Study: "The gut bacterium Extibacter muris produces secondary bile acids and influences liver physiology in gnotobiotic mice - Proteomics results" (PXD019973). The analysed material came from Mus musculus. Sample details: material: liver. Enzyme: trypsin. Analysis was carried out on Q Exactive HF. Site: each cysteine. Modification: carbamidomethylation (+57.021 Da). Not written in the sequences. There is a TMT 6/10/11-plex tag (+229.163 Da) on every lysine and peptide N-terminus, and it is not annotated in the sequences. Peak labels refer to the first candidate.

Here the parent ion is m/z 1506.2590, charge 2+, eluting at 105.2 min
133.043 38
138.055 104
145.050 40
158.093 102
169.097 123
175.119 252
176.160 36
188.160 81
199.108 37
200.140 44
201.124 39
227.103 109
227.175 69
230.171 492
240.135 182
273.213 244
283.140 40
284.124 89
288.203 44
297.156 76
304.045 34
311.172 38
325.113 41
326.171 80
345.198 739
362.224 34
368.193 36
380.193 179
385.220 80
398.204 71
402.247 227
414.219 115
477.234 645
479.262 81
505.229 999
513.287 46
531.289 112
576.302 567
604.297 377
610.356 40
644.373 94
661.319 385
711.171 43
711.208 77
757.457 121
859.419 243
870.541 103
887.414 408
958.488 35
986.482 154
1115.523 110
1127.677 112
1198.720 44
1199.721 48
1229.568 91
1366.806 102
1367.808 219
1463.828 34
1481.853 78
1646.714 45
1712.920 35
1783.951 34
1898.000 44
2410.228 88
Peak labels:
- b2, 505.23
- b1, 345.20
- a2, 477.23
- a3, 576.30
- intact tag, 230.17
- b6, 887.41
- b4, 661.32
- b3, 604.30
- y1, 175.12
- a6, 859.42
- y3, 402.25
- int(PAA), 240.14
- b7, 986.48
- int(PA), 169.10
- y6, 757.46
- y10, 1127.68
- y4, 531.29
- b8, 1115.52
- int(PE), 227.10
- y7, 870.54
- y1-NH3, 158.09
- y13, 1366.81
- y5, 644.37
- b9, 1229.57
- int(GPE), 284.12
- y3-NH3, 385.22
- int(PEV), 326.17
- int(PAAG), 297.16
- int(PAAGT), 398.20
- int(IL), 227.18
- y11 isotope, 1199.72
- y2, 288.20
- y11, 1198.72
- int(ANP), 283.14
- int(TV), 201.12
- immonium C(cam), 133.04
- int(PE-CO), 199.11
- a7, 958.49
- y14-NH3, 1463.83
Plausible peptides:
  DCVGPEVENACANPAAGTVILLENLR: high, 99%
Modified residues: only the fixed ones | Formula: C124[13C]4H212N35[15N]O43S2 | Mass error: -0.7 ppm | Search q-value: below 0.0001 | From protein: Phosphoglycerate kinase 1 (Pgk1, P09411) | Location: 98-123 | Protein's organism: Mus musculus | Precursor neutral mass: 3010.503 Da | Stretches of unproven order: P5-E6, A10-N13, P14-A15, G17-V19